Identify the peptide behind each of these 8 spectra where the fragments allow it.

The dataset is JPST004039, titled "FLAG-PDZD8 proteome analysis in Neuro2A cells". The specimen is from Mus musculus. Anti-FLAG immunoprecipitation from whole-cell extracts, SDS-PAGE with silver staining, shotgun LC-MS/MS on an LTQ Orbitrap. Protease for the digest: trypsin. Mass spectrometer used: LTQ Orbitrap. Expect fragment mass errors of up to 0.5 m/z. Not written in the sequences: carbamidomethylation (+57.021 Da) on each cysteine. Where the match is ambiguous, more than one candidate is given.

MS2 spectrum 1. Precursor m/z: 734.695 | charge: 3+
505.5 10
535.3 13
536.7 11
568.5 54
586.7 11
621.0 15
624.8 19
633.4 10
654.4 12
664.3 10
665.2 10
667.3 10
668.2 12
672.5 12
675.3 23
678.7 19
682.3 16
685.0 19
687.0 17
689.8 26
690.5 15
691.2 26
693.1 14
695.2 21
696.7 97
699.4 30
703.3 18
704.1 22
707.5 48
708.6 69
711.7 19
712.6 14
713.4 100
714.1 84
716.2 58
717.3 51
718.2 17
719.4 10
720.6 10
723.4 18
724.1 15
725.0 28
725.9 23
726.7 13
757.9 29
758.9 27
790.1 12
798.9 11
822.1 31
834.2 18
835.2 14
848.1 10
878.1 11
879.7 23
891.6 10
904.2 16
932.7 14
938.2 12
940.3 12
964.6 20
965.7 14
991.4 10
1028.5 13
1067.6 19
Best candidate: DSELDKHLESRVEEIM(ox)QK (very strong)
Mods: oxidation on M16
Bonds covered: 8 of 17
Taxon: Mus musculus
Peaks accounted for: {"y4": 535.3, "y9^2": 568.5, "y5": 664.3, "y17^3 or b12-H2O^2": 696.7, "y12^2": 757.9, "y13^2": 822.1, "y14^2": 879.7, "b16^2": 964.6, "b17^2": 1028.5, "b9": 1067.6}

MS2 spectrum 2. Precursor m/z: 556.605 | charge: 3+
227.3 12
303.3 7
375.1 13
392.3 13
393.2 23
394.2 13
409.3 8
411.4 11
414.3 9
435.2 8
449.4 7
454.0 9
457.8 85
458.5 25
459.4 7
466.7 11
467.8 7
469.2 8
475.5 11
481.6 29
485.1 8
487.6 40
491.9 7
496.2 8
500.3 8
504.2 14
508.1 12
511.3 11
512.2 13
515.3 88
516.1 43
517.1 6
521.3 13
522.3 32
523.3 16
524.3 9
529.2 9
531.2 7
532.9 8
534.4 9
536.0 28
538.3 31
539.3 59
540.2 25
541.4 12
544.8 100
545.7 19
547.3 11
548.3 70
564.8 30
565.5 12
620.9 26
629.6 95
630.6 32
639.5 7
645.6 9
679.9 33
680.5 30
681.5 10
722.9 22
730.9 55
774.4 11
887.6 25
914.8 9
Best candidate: (pyro)-QPTTEVDPTHFEKR (very strong)
Mods: cyclisation to pyroglutamate on the N-terminus
Bonds covered: 8 of 13
Taxon: Mus musculus
Peaks accounted for: {"y2": 303.3, "b4-H2O": 393.2, "y6^2": 409.3, "y7^2": 457.8, "y12^3": 487.6, "y8^2": 515.3, "b5-H2O": 522.3, "y9^2": 564.8, "y10^2": 629.6, "b6": 639.5, "y11^2": 679.9}

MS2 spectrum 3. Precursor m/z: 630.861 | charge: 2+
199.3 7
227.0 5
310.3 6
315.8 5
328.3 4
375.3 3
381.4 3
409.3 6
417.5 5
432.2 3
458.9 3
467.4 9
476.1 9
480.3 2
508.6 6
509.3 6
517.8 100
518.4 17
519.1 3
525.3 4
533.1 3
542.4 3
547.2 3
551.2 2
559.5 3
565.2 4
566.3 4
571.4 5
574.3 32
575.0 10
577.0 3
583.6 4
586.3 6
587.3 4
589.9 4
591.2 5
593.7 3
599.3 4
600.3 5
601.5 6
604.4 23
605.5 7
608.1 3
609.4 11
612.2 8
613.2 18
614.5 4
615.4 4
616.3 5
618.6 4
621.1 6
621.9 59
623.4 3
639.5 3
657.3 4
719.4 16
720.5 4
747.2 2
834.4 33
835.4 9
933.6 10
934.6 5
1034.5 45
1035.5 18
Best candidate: IITVDDKTSLR (very strong)
Mods: none
Bonds covered: 8 of 10
Taxon: Mus musculus
Peaks accounted for: {"a2": 199.3, "b3-H2O": 310.3, "b3": 328.3, "y3": 375.3, "b4-H2O": 409.3, "y8^2": 467.4, "y4": 476.1, "y9^2": 517.8, "b5": 542.4, "y10^2": 574.3, "y5-H2O": 586.3, "y5": 604.4, "y5 13C": 605.5, "precursor-H2O^2": 621.9, "b6": 657.3, "y6": 719.4, "y6 13C": 720.5, "y7": 834.4, "y7 13C": 835.4, "y8": 933.6, "y8 13C": 934.6, "y9": 1034.5, "y9 13C": 1035.5}

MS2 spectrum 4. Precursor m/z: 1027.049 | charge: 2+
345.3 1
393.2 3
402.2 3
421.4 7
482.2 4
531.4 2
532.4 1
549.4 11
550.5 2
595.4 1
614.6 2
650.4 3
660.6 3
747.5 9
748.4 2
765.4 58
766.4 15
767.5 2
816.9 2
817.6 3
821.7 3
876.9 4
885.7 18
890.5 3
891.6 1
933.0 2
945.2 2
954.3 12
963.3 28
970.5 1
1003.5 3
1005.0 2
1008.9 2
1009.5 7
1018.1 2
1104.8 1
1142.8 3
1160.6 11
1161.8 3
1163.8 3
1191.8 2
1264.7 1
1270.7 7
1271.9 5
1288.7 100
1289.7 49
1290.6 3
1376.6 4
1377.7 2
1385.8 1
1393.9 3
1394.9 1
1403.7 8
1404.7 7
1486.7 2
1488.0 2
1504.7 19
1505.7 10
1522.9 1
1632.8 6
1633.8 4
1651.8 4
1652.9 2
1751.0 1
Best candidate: LGIHKTDPSTLTEEEVRK (very strong)
Mods: none
Bonds covered: 14 of 17
Taxon: Mus musculus
Peaks accounted for: {"a4": 393.2, "y3": 402.2, "b4": 421.4, "b5": 549.4, "b5 13C": 550.5, "b6": 650.4, "y5": 660.6, "b7-H2O": 747.5, "b7": 765.4, "b7 13C": 766.4, "y15^2": 885.7, "y7": 890.5, "y7 13C": 891.6, "b17^2": 954.3, "y8": 1003.5, "b11": 1163.8, "y10": 1191.8, "b12": 1264.7, "y11-H2O": 1270.7, "y11-H2O 13C": 1271.9, "y11": 1288.7, "y11 13C": 1289.7, "b13-NH3": 1376.6, "b13-NH3 13C": 1377.7, "b13": 1393.9, "b13 13C": 1394.9, "y12": 1403.7, "y12 13C": 1404.7, "y13-H2O": 1486.7, "y13": 1504.7, "y13 13C": 1505.7, "b14": 1522.9, "y14": 1632.8, "b15": 1651.8, "b15 13C": 1652.9, "b16": 1751.0}

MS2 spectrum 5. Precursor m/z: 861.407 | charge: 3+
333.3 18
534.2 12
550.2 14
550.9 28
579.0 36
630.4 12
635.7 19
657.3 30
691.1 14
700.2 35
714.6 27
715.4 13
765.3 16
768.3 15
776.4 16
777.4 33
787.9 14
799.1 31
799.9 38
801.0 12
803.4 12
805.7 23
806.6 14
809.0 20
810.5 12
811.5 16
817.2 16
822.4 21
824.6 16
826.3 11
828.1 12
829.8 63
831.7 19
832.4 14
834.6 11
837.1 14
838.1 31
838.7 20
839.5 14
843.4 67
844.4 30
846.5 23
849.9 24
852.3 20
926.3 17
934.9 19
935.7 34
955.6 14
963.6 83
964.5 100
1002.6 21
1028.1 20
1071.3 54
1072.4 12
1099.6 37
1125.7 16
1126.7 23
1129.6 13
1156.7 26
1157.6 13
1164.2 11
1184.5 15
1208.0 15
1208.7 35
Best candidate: APSADSKGPNGSDELGPPKNQSDSAR (very strong)
Mods: none
Bonds covered: 12 of 25
Taxon: Mus musculus
Peaks accounted for: {"y3": 333.3, "y11^2": 579.0, "b7 or b14^2": 657.3, "y13^2": 700.2, "y7": 777.4, "b9": 811.5, "y16^2": 829.8, "y25^3": 838.1, "y19^2": 963.6, "b11-H2O": 964.5, "y9": 1002.6, "y21^2": 1071.3, "y10": 1099.6, "b23^2": 1125.7, "y11": 1156.7, "y11 13C": 1157.6, "y23^2": 1164.2, "b13": 1184.5}

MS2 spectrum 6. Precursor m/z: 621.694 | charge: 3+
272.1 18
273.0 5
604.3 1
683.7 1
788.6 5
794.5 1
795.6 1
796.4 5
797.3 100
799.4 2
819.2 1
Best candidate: NIKLEPVPLKGSSLDPR (weak)
Peaks accounted for: {"y2": 272.1, "b7": 794.5, "b15^2": 796.4}

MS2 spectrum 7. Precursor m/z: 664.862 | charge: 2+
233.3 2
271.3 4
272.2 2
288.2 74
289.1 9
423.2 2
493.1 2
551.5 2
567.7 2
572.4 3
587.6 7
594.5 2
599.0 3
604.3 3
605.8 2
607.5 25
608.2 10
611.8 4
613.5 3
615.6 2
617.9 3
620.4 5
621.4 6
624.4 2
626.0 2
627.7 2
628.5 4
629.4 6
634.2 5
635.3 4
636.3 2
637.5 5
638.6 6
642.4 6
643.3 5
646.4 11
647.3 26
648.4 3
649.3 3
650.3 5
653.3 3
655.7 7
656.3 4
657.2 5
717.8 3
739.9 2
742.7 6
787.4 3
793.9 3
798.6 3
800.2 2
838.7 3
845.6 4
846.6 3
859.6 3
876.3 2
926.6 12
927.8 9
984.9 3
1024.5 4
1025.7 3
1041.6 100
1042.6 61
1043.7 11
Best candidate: DVLREELADLR (strong)
Mods: none
Bonds covered: 6 of 10
Taxon: Mus musculus
Peaks accounted for: {"y2-NH3": 271.3, "y2": 288.2, "y5": 587.6, "y10^2": 607.5, "b5": 613.5, "y7": 845.6, "y7 13C": 846.6, "b8": 926.6, "b8 13C": 927.8, "b9-NH3": 1024.5, "b9-NH3 13C": 1025.7, "b9": 1041.6, "b9 13C": 1042.6}

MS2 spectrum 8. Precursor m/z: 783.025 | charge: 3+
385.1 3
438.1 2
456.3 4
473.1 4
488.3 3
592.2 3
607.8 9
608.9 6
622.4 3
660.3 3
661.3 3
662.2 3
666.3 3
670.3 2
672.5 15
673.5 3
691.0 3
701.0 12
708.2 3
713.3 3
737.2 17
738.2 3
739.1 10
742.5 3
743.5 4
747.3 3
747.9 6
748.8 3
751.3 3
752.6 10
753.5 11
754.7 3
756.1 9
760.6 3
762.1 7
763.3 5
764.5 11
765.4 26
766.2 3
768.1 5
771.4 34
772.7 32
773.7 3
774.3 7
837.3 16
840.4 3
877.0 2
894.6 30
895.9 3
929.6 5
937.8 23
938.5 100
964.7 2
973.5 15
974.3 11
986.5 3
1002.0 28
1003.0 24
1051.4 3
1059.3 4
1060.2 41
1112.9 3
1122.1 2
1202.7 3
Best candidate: DNDGASDEAEEGGSQGKLVEALR (very strong)
Mods: none
Bonds covered: 10 of 22
Taxon: Mus musculus
Peaks accounted for: {"b4-NH3": 385.1, "b5": 473.1, "y4": 488.3, "y12^2": 607.8, "y13^2": 672.5, "y14^2": 737.2, "y15^2": 772.7, "y16^2": 837.3, "y17^2": 894.6, "y18^2": 937.8, "y19^2": 973.5, "y20^2": 1002.0}